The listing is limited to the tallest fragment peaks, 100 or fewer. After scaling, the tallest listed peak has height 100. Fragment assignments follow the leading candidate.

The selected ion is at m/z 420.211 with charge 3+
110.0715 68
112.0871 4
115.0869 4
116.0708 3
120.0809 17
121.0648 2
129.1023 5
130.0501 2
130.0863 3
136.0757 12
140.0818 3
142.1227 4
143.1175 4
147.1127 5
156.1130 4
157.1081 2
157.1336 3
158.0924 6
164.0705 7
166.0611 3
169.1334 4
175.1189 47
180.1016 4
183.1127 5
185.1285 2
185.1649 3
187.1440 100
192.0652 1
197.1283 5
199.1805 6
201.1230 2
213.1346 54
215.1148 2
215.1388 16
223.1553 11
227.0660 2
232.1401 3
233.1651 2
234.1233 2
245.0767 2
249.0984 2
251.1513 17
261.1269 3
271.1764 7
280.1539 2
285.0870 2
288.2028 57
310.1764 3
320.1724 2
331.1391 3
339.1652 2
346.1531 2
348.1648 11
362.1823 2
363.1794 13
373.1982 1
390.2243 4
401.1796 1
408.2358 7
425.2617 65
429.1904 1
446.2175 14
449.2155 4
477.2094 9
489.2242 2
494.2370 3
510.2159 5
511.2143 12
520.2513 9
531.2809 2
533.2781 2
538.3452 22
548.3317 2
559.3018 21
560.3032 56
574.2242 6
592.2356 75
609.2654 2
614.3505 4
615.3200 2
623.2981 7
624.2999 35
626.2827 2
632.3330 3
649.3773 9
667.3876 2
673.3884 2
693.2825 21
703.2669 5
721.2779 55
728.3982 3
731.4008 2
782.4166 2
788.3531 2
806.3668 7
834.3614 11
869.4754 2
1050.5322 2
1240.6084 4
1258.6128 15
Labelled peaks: 175.1189: y1, 288.2028: y2, 425.2617: y3, 213.1346: y3^2+, 538.3452: y4, 667.3876: y5, 782.4166: y6, 192.0652: b1, 348.1648: b2, 477.2094: b3, 592.2356: b4, 721.2779: b5, 834.3614: b6, 157.1081: y1-H2O, 158.0924: y1-NH3, 271.1764: y2-NH3, 408.2358: y3-NH3, 649.3773: y5-H2O, 1050.5322: y8-NH3, 331.1391: b2-NH3, 574.2242: b4-H2O, 703.2669: b5-H2O, 164.0705: a1, 320.1724: a2, 449.2155: a3, 693.2825: a5, 806.3668: a6, 1258.6128: precursor, 223.1553: internal LH-CO, 227.0660: internal ED-H2O, 245.0767: internal ED, 251.1513: internal LH, 401.1796: internal RED, 110.0715: immonium H, 112.0871: immonium R-NH3, 136.0757: immonium Y
Interpretation: [+27.9949]-YREDELHIR (prob. 90%)
Elemental formula: C54H83N17O18; Intensity explained: 59%; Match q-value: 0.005; Protein match: SFRICE_002781 (LOC118262911, A0A2H1WBC0); Protein positions: 5-13; Neutral mass: 1257.611 Da; Residues whose order the peaks leave open: none

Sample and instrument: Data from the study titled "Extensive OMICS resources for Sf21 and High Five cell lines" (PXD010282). Species listed for the study: Spodoptera frugiperda and Trichoplusia ni. The sample: strain: Sf21; material: cells; extract: tryptic peptides, high pH reversed-phase prefractionated; method: MaxQuant Andromeda peak list, HCD FTMS. The proteins underwent trypsin digestion. Processing: isotope clusters collapsed and converted to charge 1; other peaks left as measured.